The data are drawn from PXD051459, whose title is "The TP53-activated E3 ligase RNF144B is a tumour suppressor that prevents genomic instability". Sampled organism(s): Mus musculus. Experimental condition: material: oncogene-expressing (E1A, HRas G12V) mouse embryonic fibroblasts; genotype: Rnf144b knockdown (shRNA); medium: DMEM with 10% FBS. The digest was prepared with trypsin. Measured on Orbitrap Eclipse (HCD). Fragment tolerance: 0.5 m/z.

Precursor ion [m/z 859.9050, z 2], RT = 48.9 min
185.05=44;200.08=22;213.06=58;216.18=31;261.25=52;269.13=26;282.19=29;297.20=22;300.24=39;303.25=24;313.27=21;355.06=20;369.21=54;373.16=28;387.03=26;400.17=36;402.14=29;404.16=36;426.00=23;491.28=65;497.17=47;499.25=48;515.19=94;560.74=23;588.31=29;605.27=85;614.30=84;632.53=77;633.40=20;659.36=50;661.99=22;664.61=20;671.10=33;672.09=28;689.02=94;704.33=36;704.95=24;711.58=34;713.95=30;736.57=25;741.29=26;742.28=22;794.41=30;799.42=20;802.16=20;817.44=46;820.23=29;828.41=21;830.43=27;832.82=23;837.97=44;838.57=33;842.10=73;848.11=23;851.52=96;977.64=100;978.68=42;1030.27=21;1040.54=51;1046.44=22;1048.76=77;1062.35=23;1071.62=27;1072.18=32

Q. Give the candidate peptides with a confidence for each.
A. DPSSQVGAC[Carbamidomethyl]IVNTENK (confidence 99%)

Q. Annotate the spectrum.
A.
185.05: a2
213.06: b2
261.25: y2
282.19: b3-H2O
300.24: b3
369.21: b4-H2O
373.16: y3-NH3
387.03: b4
491.28: y4
497.17: b5-H2O
515.19: b5
588.31: y5-NH3
605.27: y5
614.30: b6
704.33: y6
799.42: y7-H2O
817.44: y7
977.64: y8
978.68: y8 iso1

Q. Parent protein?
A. Deoxycytidylate deaminase (Dctd, Q8K2D6), residues 32 to 47.

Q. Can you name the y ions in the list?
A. y2, y4, y5, y6, y7 and y8.

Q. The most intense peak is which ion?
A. Peak at m/z 977.64, assigned y8: the last 8 residues (CIVNTENK), charge 1+.